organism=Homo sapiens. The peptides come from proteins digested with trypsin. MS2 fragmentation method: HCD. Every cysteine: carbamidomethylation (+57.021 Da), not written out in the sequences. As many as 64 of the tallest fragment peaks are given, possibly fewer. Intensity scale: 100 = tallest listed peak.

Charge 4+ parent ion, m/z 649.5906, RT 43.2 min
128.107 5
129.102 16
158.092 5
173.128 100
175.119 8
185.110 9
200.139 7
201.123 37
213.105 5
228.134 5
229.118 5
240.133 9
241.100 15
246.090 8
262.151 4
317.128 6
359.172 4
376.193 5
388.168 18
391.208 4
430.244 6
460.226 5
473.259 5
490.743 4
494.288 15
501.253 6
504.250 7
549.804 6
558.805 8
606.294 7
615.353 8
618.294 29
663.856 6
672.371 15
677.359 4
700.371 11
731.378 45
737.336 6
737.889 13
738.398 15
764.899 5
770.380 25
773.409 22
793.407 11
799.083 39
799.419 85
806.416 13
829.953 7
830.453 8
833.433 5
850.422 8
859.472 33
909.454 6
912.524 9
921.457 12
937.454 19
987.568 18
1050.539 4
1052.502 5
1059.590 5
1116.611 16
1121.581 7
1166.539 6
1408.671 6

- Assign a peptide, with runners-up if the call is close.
  SLSFRSQMLAMNIEKKLNQNSR (confident)

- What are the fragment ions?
  - y1-NH3+, 158.092
- a2+, 173.128
- y1+, 175.119
- int(NI-CO), 200.139
- b2+, 201.123
- int(NI), 228.134
- int(MN), 246.090
- y2+, 262.151
- int(AMN), 317.128
- int(MNI), 359.172
- y3+, 376.193
- int(SFR), 391.208
- y7++, 430.244
- b8-H2O++, 460.226
- y8++, 494.288
- y4+, 504.250
- y9-H2O++, 549.804
- y9++, 558.805
- y10++, 615.353
- y5+, 618.294
- y11-NH3++, 663.856
- y11++, 672.371
- y6+, 731.378
- y12++, 737.889
- y13-NH3++, 764.899
- y13++, 773.409
- y20+++, 799.083
- y20+++ isotope, 799.419
- b7+, 806.416
- y14++, 829.953
- y14++ isotope, 830.453
- y7+, 859.472
- a8+, 909.454
- b8+, 937.454
- y8+, 987.568
- b9+, 1050.539
- y9+, 1116.611
- b10+, 1121.581

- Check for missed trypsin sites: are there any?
  3, located after R5, K15 and K16.